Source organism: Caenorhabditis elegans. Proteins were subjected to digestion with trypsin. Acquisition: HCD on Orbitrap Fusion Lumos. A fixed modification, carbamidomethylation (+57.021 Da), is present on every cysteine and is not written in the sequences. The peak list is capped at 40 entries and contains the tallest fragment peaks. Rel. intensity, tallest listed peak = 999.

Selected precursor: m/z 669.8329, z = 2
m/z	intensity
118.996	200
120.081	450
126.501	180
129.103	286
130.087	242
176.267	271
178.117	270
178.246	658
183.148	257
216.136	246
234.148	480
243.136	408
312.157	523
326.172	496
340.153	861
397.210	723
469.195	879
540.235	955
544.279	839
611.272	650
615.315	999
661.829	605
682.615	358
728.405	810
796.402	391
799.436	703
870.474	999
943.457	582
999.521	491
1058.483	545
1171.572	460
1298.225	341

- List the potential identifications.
  (pyro)-QDLEAALAFYSK, probability 99%

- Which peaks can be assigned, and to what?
  immonium F = 120.081, y1-H2O = 129.103, y1-NH3 = 130.087, y2-H2O = 216.136, y2 = 234.148, int LE = 243.136, a3 = 312.157, b3 = 340.153, y3 = 397.210, b4 = 469.195, b5 = 540.235, y4 = 544.279, b6 = 611.272, y5 = 615.315, y6 = 728.405, y7 = 799.436, y8 = 870.474, y9 = 999.521

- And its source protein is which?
  Multifunctional fusion protein (alh-6, G5EC31), residues 48 to 59.